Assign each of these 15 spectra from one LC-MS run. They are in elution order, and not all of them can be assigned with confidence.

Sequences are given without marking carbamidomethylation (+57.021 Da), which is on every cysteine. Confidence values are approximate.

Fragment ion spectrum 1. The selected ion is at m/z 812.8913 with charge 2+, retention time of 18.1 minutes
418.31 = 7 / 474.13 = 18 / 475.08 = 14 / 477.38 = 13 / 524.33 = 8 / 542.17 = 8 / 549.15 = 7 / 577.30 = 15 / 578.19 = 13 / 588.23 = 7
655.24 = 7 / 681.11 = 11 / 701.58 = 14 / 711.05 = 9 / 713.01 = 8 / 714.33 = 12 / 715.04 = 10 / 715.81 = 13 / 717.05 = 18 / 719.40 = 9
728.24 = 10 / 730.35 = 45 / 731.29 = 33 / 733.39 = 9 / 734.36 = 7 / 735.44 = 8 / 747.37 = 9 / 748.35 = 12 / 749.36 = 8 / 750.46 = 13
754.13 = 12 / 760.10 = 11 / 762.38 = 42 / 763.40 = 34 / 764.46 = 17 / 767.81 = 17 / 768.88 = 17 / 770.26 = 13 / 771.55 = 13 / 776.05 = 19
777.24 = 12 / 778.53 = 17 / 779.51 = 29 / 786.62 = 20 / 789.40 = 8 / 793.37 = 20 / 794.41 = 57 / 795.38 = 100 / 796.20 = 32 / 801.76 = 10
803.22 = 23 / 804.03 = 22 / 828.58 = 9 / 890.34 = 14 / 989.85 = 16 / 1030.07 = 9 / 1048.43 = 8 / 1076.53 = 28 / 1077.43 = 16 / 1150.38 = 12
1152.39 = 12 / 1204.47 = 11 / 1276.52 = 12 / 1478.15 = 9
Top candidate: YGQAQSVQGQSQSQK at M+1 (very high, 98%)
Monoisotopic mass: 1622.7649 Da; Share of listed intensity explained: 12%; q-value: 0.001
Assignments:
- y7, 762.38
- y10, 1076.53
- y10+i, 1077.43
- y5, 577.30
- y8, 890.34
- y11, 1204.47
- b7, 734.36

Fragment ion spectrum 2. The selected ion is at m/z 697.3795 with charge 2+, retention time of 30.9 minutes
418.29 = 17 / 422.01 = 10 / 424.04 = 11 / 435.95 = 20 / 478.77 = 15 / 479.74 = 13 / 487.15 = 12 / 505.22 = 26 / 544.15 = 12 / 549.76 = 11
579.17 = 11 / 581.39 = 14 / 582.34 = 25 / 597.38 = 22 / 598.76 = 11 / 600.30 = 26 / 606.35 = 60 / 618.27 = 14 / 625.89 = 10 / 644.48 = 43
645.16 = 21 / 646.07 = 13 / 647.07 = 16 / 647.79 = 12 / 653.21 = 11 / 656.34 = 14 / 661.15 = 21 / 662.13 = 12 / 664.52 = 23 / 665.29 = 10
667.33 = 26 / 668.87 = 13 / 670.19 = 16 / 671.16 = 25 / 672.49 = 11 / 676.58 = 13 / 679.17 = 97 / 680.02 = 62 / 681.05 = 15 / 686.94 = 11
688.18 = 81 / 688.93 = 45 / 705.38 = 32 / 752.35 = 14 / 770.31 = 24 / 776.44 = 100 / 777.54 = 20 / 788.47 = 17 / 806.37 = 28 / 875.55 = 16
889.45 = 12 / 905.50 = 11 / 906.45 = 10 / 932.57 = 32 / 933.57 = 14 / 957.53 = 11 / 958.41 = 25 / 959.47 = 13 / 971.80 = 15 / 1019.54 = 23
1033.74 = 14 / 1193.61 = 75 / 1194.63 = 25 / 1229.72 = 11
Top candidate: TVSSSGVAVTSTAVK (very high, 99%)
Monoisotopic mass: 1392.7460 Da; Share of listed intensity explained: 46%; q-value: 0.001; Termini: one end was not made by the enzyme
Assignments:
- y8, 776.44
- prec-H2O^2, 688.18
- y13, 1193.61
- y6, 606.35
- y7, 705.38
- y10, 932.57
- y5, 505.22
- b7-H2O, 600.30
- b11-H2O, 958.41
- y13+i, 1194.63
- b9-H2O, 770.31
- y11, 1019.54
- y13^2, 597.38
- y8+i, 777.54
- y4, 418.29
- b9, 788.47
- y9, 875.55
- y14^2, 647.07
- y10+i, 933.57
- b7, 618.27
- b11-H2O+i, 959.47
- b10, 889.45

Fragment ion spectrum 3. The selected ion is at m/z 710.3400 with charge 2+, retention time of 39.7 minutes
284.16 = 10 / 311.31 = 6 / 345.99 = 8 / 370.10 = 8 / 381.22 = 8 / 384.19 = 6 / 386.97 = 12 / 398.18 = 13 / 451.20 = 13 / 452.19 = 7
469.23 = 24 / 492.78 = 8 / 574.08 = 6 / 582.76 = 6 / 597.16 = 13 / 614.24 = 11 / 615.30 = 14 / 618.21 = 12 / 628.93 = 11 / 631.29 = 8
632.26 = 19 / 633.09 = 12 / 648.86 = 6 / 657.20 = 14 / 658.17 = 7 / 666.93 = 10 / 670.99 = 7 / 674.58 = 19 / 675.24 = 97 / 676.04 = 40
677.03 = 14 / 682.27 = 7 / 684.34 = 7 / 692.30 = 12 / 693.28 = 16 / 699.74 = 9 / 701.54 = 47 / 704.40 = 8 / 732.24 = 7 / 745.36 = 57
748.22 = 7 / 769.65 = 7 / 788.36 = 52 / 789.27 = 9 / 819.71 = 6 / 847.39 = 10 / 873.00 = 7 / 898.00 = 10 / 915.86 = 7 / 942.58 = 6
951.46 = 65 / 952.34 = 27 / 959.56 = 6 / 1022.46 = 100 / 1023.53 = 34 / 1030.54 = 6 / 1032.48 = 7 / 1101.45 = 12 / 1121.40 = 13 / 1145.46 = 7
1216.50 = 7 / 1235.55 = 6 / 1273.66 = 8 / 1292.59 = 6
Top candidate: SPNVAYIPSGDN[+0.9840]GK (very high, 98%)
Monoisotopic mass: 1418.6678 Da; Share of listed intensity explained: 69%; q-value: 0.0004
Assignments:
- y10, 1022.46
- y7, 675.24
- y9, 951.46
- b7, 745.36
- y8, 788.36
- prec-H2O^2, 701.54
- y7+i, 676.04
- y10+i, 1023.53
- y9+i, 952.34
- b5, 469.23
- b6, 632.26
- y7-H2O, 657.20
- b6-NH3, 615.30
- b4, 398.18
- y11, 1121.40
- b5-H2O, 451.20
- y12^2, 618.21
- b11, 1101.45
- b6-H2O, 614.24
- y13^2, 666.93
- y8+i, 789.27
- b13, 1273.66
- b4-NH3, 381.22
- a4, 370.10
- b12, 1216.50
- y12, 1235.55

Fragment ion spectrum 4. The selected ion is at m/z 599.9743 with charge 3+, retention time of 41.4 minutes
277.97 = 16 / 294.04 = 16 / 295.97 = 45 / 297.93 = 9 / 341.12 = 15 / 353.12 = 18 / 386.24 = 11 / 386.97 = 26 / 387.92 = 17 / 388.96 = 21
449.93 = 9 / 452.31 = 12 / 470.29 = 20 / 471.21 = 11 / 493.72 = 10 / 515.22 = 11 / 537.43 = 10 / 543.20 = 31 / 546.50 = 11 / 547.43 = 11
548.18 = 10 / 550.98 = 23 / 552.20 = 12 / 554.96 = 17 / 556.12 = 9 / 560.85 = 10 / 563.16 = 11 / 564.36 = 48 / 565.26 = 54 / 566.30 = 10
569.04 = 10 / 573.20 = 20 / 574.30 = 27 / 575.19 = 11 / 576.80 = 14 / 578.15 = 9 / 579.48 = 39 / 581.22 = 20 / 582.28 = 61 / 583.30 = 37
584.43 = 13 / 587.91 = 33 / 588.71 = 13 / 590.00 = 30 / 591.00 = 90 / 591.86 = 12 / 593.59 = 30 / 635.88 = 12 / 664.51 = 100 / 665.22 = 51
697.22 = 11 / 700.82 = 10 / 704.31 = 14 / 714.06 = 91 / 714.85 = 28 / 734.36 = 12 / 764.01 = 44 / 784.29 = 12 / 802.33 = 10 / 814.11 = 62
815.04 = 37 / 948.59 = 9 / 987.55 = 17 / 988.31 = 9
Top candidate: GITVVGAVCHVSNAEQR at M+1 (low, 50%)
Assignments:
- y12^2, 664.51
- y13^2, 714.06
- b12^2, 591.00
- y15^2, 814.11
- y15^3, 543.20
- prec-H2O^3, 593.59
- y9^2, 550.98
- b5, 470.29
- b4-H2O or y6^2, 353.12
- y6, 704.31
- b5-H2O, 452.31
- y11^2, 635.88
- b11^2, 547.43

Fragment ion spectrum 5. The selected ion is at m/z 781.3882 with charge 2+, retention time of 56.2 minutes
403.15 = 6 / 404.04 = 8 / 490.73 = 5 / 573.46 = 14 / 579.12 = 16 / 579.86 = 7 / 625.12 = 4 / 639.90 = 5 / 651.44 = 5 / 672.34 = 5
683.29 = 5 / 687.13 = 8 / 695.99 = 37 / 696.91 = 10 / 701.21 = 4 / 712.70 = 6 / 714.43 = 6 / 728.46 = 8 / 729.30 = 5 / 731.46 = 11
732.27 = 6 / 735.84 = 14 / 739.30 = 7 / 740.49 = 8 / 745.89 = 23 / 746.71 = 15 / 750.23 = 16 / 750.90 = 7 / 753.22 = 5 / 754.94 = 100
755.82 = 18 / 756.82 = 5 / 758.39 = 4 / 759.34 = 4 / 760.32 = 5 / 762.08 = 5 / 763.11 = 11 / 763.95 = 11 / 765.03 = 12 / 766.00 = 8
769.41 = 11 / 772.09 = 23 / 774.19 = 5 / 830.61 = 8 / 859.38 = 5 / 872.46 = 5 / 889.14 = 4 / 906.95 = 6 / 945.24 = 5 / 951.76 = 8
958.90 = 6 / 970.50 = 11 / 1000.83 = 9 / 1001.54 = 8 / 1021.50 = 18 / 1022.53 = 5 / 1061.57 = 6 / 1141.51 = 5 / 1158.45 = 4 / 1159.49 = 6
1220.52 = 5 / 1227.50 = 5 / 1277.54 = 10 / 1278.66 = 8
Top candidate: VAIGCDDGTVGLLDR at M+1 (very high, 99%)
Monoisotopic mass: 1559.7614 Da; Share of listed intensity explained: 22%; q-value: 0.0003
Assignments:
- y13^2, 695.99
- prec-H2O^2, 772.09
- y5, 573.46
- b10-H2O, 970.50
- b7, 731.46
- y12, 1277.54
- y12+i, 1278.66
- y8, 830.61
- y3, 403.15
- b7+i, 732.27
- y11, 1220.52
- y6, 672.34

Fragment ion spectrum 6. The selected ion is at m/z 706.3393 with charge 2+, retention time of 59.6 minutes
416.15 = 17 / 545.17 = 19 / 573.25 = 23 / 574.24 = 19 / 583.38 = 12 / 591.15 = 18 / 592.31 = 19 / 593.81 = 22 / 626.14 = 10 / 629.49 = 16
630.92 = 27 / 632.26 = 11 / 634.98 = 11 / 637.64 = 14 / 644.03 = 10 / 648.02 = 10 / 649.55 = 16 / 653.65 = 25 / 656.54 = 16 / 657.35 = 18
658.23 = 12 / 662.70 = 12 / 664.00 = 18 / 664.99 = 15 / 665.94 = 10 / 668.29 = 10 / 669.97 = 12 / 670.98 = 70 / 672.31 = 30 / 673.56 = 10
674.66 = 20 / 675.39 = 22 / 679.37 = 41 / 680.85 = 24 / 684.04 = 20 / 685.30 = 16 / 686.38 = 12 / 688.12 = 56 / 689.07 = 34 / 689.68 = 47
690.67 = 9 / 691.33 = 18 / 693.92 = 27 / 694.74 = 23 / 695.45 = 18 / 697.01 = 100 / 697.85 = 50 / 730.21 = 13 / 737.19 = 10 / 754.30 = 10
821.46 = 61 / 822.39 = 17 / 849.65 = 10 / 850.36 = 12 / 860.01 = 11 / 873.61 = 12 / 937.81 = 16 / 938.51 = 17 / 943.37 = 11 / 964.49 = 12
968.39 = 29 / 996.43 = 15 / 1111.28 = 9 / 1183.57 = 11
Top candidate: DINTFYLEN[+0.9840]GPK (very high, 98%)
Monoisotopic mass: 1410.6667 Da; Share of listed intensity explained: 27%; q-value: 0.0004
Assignments:
- prec-H2O^2, 697.01
- y7, 821.46
- y8, 968.39
- b5-H2O, 573.25
- y10^2, 592.31
- y5, 545.17
- b5, 591.15
- y4, 416.15
- y7+i, 822.39
- b8, 996.43
- b7-NH3, 850.36
- y10, 1183.57
- b6-NH3, 737.19
- b6, 754.30
- b9, 1111.28

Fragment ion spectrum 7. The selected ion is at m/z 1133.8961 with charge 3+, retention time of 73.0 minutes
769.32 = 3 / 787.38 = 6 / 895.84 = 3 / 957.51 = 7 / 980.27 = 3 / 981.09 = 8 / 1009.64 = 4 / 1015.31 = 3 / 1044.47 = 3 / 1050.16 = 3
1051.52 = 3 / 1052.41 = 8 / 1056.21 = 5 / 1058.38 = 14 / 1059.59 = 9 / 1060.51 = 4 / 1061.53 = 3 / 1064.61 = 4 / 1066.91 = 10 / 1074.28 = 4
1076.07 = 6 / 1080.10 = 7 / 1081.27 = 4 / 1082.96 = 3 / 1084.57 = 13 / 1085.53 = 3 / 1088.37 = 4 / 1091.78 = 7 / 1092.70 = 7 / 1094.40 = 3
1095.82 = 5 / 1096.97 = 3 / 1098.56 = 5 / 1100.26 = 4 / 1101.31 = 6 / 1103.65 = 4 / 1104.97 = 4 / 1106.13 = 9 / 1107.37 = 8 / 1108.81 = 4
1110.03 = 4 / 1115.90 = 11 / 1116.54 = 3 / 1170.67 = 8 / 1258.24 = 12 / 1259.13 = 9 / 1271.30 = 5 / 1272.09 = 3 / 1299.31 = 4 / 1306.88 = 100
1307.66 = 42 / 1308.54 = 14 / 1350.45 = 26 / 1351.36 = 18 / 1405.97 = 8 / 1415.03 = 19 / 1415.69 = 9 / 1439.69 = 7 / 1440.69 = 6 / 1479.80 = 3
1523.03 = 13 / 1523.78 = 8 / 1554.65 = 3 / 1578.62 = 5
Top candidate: ILQSEESPPPSTDLEHAQPAPDPVLDEFLAR at M+1 (high, 90%)
Monoisotopic mass: 3397.6678 Da; Share of listed intensity explained: 40%; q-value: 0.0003
Assignments:
- y24^2, 1306.88
- y25^2, 1350.45
- y26^2, 1415.03
- y29^3 or y19-H2O^2, 1058.38
- y28^2, 1523.03
- y23^2, 1258.24
- y19^2, 1066.91
- b22^2, 1170.67
- y13, 1439.69
- b7, 787.38
- y13+i, 1440.69
- b20^2, 1064.61

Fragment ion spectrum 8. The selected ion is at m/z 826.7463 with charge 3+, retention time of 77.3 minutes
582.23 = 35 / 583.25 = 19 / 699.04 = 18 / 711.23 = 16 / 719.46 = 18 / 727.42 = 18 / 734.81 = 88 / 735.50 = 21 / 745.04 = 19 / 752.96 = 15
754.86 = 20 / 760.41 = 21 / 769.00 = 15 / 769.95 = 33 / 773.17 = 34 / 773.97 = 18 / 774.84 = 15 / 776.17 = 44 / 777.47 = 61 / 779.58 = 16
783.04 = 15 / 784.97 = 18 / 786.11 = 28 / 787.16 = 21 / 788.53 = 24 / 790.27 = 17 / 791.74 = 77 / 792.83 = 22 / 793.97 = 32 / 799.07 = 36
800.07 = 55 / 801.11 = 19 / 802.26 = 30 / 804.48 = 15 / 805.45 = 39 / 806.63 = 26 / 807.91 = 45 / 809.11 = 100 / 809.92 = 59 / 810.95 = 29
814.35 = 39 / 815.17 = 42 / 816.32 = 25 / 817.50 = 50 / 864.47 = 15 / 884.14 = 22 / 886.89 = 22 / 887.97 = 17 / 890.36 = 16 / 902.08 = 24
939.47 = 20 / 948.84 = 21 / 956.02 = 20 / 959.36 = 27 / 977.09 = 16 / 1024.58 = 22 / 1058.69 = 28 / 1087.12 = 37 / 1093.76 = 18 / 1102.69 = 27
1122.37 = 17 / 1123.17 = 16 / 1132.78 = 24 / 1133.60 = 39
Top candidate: ICPIVGTDIGAEVAAAEVEGYGASK at M+1 (high, 90%)
Monoisotopic mass: 2476.2156 Da; Share of listed intensity explained: 19%; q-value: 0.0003
Assignments:
- b15^2, 734.81
- b22^2, 1087.12
- y6, 582.23
- b16^2, 769.95
- b21^2, 1058.69
- y23^2, 1102.69
- b18^2, 884.14
- y16^2, 754.86
- y9, 939.47
- b14^2, 699.04
- b20^2, 977.09
- y7, 711.23

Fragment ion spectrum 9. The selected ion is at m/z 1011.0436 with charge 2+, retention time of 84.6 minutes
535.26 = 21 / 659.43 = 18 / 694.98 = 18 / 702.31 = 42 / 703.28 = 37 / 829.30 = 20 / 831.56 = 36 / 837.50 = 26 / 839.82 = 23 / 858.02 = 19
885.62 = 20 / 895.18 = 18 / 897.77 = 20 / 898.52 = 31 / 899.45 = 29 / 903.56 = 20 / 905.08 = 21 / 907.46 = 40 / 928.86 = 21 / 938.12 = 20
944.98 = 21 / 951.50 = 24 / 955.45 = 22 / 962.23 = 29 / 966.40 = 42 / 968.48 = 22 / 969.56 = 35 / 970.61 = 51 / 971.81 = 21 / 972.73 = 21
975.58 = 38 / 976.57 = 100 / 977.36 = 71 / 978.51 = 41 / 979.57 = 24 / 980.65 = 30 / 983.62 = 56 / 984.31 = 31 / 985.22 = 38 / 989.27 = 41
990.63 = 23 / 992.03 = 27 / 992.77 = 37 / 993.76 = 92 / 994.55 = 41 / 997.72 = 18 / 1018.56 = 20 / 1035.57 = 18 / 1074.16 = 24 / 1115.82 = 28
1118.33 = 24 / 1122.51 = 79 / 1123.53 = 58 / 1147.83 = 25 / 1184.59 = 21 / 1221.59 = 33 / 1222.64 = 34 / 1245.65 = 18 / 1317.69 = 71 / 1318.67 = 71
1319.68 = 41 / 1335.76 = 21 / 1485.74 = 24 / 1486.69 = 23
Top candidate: VLLGGDMLVSQASDVFQLK at M+1 (high, 85%)
Monoisotopic mass: 2019.0711 Da; Share of listed intensity explained: 17%; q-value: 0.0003
Assignments:
- y10, 1122.51
- y10+i, 1123.53
- y8, 907.46
- y11, 1221.59
- b9, 898.52
- b15, 1485.74
- b15+i, 1486.69
- b12, 1184.59
- y4, 535.26
- y9-NH3, 1018.56
- y9, 1035.57

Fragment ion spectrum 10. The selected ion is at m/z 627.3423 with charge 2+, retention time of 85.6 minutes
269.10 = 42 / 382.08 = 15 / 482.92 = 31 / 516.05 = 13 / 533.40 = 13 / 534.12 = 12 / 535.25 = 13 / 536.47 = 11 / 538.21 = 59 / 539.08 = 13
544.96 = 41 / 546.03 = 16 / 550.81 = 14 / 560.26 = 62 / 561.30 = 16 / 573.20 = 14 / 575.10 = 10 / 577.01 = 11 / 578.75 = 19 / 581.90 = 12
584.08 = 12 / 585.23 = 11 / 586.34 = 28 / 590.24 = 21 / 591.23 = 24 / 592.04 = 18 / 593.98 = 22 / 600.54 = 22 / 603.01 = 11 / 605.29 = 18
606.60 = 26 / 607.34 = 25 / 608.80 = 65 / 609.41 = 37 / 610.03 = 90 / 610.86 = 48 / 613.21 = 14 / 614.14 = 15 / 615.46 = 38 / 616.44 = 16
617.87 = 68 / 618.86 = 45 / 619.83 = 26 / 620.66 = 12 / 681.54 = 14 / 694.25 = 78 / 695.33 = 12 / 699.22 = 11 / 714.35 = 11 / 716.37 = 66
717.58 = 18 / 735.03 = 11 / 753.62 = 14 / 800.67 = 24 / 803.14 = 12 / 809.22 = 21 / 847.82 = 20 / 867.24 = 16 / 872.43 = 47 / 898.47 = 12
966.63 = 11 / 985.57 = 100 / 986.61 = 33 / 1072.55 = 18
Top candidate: LLEGFGVGVISY (very high, 99%)
Monoisotopic mass: 1252.6703 Da; Share of listed intensity explained: 34%; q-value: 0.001; Termini: one end was not made by the enzyme
Assignments:
- b10, 985.57
- y7, 694.25
- b7, 716.37
- b5, 560.26
- y5, 538.21
- b9, 872.43
- y2, 269.10
- b10+i, 986.61
- b11, 1072.55
- b5+i, 561.30
- y3, 382.08
- y5+i, 539.08
- y7+i, 695.33
- y9, 898.47

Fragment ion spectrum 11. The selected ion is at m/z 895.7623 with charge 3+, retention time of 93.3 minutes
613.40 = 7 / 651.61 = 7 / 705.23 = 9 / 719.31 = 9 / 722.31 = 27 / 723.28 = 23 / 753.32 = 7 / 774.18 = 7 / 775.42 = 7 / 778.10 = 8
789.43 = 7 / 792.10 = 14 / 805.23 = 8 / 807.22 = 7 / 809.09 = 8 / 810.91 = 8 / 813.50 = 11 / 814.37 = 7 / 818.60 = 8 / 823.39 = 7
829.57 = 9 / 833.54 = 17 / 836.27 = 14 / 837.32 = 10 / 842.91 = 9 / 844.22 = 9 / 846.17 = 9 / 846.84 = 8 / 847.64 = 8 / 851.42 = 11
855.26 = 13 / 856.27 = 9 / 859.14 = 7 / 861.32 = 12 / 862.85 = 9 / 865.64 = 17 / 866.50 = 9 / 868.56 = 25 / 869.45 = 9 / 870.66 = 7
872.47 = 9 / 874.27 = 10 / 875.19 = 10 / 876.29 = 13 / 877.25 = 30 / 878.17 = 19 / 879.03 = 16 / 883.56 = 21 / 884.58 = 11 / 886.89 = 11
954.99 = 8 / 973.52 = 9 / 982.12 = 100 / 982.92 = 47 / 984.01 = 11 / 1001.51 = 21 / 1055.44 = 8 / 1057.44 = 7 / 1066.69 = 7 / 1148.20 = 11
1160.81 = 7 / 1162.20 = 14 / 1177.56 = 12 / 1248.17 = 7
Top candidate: QADLFFPPDFQDDFPVAMQISQK at M+1 (low, 50%)
Assignments:
- y17^2, 982.12
- b6, 722.31
- y9, 1001.51
- b14-H2O^2, 833.54
- b20^2, 1162.20
- b6-NH3, 705.23
- y18^2, 1055.44
- y7, 805.23

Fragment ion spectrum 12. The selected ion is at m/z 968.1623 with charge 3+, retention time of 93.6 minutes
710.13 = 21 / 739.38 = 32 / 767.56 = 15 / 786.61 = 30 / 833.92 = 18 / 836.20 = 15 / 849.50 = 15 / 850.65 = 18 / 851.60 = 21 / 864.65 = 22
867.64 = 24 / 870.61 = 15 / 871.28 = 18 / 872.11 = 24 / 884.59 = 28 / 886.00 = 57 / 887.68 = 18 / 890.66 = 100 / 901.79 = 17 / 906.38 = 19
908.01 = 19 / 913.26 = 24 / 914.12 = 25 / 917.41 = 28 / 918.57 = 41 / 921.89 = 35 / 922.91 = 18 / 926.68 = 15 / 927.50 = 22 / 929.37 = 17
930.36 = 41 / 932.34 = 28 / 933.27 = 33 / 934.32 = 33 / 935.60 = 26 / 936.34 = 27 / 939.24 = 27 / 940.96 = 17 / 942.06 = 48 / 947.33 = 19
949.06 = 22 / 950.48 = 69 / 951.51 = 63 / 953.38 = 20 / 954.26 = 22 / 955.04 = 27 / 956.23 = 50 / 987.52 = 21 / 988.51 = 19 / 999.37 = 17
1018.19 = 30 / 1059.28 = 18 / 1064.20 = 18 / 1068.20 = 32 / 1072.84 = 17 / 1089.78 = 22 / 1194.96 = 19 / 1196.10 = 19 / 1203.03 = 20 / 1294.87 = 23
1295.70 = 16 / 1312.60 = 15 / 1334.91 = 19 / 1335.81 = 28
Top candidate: TIPGNTLAVQADMPFSGLTTFGTSFLSK at M+1 (low, 55%)
Assignments:
- y17^2, 918.57
- y7, 739.38
- y19^2, 1018.19
- b9, 867.64
- y18^2, 954.26
- y9, 987.52
- b26^2, 1334.91
- b9-H2O, 849.50
- b13, 1312.60

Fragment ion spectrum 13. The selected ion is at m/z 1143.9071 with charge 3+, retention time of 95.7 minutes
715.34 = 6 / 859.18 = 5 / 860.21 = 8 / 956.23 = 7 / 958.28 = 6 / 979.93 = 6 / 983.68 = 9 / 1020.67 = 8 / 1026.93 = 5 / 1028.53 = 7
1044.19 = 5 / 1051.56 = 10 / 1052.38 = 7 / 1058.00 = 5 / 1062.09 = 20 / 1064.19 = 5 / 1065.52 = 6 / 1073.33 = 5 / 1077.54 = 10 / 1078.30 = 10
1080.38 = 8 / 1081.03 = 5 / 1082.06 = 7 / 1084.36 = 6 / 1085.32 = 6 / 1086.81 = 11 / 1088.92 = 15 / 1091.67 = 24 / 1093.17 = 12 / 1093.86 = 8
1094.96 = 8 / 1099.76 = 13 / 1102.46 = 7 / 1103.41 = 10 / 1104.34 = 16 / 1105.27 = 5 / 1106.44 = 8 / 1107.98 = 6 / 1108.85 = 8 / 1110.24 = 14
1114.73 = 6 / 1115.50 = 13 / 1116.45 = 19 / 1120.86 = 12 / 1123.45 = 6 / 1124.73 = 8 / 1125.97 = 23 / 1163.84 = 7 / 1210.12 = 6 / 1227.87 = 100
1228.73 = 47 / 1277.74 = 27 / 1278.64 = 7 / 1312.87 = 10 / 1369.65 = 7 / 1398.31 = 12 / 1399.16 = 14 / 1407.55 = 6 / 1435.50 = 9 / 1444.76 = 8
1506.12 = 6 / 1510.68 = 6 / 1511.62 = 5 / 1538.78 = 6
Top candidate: YLNDQGNAVPLDSATIAHLNATIESFANEALR at M+1 (low, 50%)
Assignments:
- y23^2, 1227.87
- y27^2, 1398.31
- y25^2, 1312.87
- y30^3, 1051.56
- y13, 1435.50

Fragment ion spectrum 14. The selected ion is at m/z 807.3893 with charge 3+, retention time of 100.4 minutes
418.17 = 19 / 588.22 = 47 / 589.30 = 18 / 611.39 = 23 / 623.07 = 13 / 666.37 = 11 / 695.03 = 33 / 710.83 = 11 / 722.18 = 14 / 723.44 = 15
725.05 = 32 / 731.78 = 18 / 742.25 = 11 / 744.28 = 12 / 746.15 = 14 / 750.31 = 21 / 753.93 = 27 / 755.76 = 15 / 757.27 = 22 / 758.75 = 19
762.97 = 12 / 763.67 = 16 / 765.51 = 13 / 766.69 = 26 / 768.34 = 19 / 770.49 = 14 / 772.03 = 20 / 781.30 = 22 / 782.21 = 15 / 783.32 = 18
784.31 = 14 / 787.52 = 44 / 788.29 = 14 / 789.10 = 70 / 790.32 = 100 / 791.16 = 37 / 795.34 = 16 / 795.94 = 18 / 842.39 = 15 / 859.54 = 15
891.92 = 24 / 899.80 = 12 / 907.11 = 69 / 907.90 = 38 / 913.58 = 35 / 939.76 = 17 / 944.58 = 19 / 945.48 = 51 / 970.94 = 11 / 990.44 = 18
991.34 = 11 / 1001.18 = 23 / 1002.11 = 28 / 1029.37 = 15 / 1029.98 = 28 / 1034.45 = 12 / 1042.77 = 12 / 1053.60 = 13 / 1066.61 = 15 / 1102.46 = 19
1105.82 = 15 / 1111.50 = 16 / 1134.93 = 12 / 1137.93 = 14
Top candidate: NGDGEITLDEMAAALDTLGLGADR at M+2 (low, 60%)
Assignments:
- b18-H2O^2, 907.11
- y6, 588.22
- b14^2, 695.03
- b20^2, 1001.18
- y4, 418.17
- b19^2, 944.58
- b8-NH3, 783.32
- y6+i, 589.30
- y21^2, 1066.61
- b17^2, 859.54

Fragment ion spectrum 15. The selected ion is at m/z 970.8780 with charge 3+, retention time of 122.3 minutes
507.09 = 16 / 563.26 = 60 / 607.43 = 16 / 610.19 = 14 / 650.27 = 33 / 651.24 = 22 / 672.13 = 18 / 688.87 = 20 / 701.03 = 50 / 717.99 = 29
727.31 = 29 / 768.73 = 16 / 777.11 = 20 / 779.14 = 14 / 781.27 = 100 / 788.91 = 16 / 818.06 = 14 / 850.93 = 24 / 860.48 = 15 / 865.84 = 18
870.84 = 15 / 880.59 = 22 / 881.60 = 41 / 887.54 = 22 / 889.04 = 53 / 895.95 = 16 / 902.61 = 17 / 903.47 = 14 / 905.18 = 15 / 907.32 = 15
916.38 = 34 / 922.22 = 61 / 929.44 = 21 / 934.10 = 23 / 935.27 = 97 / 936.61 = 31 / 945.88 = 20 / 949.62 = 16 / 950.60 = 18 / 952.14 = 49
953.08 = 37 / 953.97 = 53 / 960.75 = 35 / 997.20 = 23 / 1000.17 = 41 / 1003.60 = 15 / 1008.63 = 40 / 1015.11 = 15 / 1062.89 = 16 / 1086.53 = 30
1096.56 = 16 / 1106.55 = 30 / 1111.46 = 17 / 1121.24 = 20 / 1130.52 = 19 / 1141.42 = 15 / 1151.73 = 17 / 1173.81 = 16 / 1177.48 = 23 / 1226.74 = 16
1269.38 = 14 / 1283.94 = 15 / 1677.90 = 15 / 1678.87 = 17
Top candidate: VLM[+15.9949]VVIPLQVVANIAQVVIDESGPYAR at M+1 (high, 90%)
Monoisotopic mass: 2908.6096 Da; Share of listed intensity explained: 20%; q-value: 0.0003
Assignments:
- y5, 563.26
- b18^2, 952.14
- b8, 881.60
- b19^2, 1008.63
- y6, 650.27
- y10, 1106.55
- b21^2, 1130.52
- b17^2, 902.61
- b15^2, 788.91
- y19^2, 1015.11
- y7, 779.14

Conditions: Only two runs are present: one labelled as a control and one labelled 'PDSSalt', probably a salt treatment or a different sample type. Protease: trypsin. Method used for fragmentation: CID. Expect fragment mass errors of up to 0.5 m/z.